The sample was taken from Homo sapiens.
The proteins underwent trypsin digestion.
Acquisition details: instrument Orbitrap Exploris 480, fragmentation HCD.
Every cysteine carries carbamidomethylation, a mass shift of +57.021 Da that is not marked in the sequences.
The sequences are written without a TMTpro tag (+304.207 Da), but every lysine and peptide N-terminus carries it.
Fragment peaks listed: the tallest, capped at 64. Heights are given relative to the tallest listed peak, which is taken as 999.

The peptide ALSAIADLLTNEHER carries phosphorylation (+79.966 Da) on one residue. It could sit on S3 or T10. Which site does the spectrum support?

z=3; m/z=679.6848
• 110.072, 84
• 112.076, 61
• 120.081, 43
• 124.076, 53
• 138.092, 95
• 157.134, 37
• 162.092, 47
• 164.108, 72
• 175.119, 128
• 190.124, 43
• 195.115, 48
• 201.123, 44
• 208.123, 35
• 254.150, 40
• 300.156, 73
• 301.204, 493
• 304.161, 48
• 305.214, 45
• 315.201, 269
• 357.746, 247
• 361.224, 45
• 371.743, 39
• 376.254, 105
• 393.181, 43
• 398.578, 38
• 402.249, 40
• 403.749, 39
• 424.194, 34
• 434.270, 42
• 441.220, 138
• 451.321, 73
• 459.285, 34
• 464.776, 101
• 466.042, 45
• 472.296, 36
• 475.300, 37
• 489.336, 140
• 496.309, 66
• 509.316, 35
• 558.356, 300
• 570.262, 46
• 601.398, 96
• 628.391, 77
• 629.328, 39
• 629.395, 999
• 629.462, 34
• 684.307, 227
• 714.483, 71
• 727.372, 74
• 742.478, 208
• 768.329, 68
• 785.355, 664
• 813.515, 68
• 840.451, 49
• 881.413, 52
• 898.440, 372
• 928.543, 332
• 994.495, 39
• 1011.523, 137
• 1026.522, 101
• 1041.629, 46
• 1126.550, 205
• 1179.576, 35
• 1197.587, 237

Assigned site S3: ALS[+79.9663]AIADLLTNEHER. Supporting ion data: y6 at 785.355, y7 at 898.440 and y10 at 1197.587. Fit: S3, not T10.

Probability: 99%
Annotated peaks: 629.395 b4-H3PO4, 785.355 y6, 898.440 y7, 928.543 b7-H3PO4, 558.356 b3-H3PO4, 1197.587 y10, 684.307 y5, 742.478 b5-H3PO4, 1126.550 y9, 489.336 b2, 441.220 y3, 1011.523 y8, 175.119 y1, 376.254 b1, 1026.522 b7, 110.072 imm H, 727.372 b4, 300.156 internal IAD, 768.329 y6-NH3, 813.515 b6-H3PO4, 881.413 y7-NH3, 840.451 b5, 304.161 y2, 570.262 y4, 1041.629 b8-H3PO4, 305.214 tag ion, 393.181 y6^2, 994.495 y8-NH3, 1179.576 y10-H2O, 424.194 y3-NH3